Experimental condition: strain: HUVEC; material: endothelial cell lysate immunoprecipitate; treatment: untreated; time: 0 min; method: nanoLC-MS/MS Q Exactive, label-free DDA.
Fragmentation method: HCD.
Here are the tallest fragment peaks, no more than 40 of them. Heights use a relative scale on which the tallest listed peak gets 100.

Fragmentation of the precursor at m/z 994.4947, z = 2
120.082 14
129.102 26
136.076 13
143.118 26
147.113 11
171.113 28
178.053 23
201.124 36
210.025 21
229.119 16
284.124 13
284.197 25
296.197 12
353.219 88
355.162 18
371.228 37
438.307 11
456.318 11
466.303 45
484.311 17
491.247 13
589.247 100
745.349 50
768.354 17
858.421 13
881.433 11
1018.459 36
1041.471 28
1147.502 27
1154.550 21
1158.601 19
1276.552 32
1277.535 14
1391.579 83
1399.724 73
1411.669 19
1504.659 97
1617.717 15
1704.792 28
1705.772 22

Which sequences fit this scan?
#1 GIISILDEEC(cam)LRPGEATD, 0.90

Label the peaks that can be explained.
y6 589.247
y13 1504.659
b4-H2O 353.219
y12 1391.579
b12 1399.724
y7 745.349
b5-H2O 466.303
b4 371.228
IS internal 201.124
y9 1018.459
y11 1276.552
y15 1704.792
b2 171.113
y10 1147.502
a2 143.118
b3 284.197
PGEA internal 355.162
b5 484.311
LD internal 229.119
y14 1617.717
y8 858.421
PGE internal 284.124
a5 456.318

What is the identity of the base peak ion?
m/z 589.247 is due to y6, that is, the last 6 residues (PGEATD), charge 1+.

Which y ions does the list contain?
y6, y7, y8, y9, y10, y11, y12, y13, y14 and y15.